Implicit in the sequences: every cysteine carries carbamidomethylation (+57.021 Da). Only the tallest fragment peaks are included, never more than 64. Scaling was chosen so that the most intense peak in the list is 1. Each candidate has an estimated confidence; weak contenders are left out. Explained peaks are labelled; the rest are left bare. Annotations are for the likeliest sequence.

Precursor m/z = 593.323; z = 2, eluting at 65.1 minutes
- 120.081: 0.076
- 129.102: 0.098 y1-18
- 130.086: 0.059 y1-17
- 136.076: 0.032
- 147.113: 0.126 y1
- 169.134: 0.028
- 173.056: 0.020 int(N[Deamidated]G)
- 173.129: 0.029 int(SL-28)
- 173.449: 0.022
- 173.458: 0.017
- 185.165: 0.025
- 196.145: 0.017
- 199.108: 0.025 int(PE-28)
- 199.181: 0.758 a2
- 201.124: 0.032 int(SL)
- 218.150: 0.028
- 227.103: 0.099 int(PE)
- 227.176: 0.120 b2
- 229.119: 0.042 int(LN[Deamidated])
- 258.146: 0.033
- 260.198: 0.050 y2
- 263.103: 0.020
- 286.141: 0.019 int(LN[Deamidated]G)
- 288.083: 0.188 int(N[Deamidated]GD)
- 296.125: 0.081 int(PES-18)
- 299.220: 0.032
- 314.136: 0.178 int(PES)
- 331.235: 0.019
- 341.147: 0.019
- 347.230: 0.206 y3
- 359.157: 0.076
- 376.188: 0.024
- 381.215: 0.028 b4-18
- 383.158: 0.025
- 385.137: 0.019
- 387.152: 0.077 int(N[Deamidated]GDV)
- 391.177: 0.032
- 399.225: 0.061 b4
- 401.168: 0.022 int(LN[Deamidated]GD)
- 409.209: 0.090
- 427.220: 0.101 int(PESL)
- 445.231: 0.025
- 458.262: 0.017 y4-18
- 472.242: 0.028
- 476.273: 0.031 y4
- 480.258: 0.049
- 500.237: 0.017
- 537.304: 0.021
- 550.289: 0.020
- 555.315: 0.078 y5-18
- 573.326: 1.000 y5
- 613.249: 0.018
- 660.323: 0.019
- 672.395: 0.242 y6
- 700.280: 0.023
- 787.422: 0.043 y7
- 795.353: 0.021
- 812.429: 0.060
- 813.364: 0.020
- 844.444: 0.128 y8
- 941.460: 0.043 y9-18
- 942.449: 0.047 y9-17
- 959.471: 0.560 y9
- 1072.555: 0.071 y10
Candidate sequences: {"ILN[Deamidated]GDVPESLK": "secure, 99%"}
Molecular formula: C52H88N12O19 | Calculated monoisotopic mass: 1184.6289 Da | Explained intensity: 83% | Source protein: Chaperone protein ClpB (clpB, Q8RHQ8) | Location: 221-231 | Taxon: Fusobacterium nucleatum | Measured neutral mass: 1184.631 Da | Residues whose order the peaks leave open: none

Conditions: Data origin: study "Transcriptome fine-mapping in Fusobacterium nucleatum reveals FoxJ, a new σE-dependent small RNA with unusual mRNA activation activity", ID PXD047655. organism=Fusobacterium nucleatum subsp. nucleatum ATCC 23726. Conditions of this sample: strain: ATCC 23726; material: cells; genome: NZ_CP028109.1. The digesting enzyme was trypsin. Setup: Orbitrap Fusion, HCD.